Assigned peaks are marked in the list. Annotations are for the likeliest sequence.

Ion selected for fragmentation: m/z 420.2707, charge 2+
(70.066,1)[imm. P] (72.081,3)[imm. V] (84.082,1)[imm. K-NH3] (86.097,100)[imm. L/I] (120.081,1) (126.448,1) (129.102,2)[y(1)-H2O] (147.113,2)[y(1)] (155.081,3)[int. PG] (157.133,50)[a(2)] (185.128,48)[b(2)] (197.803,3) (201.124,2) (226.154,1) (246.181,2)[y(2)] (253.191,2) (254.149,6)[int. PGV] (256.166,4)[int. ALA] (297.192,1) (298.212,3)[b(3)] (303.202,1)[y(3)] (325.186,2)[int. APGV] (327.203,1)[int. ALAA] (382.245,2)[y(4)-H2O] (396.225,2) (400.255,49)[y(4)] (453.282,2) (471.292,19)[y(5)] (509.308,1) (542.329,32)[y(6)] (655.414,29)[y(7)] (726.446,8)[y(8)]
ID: LALAAPGVK
Estimated probability: 99%
Mods: none | Monoisotopic mass: 838.5276 Da | Precursor error: -0.9 ppm | Backbone bonds with an ion: 8 of 8 | Protein match: tripeptidyl-peptidase II (SMACR_08129, A0A8S8ZGP7) | Taxon: Sordaria macrospora | Specificity: one end was not made by the enzyme | Order not shown by the fragments: none

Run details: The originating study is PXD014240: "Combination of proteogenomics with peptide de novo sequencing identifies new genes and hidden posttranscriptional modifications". Derived from Sordaria macrospora. The sample: strain: R19027 (wild type); genotype: wild type; genome: PRJNA391581; material: mycelium; time: 7 days; medium: BMM liquid medium; method: trypsin digestion, pH 8. The sample was digested using trypsin.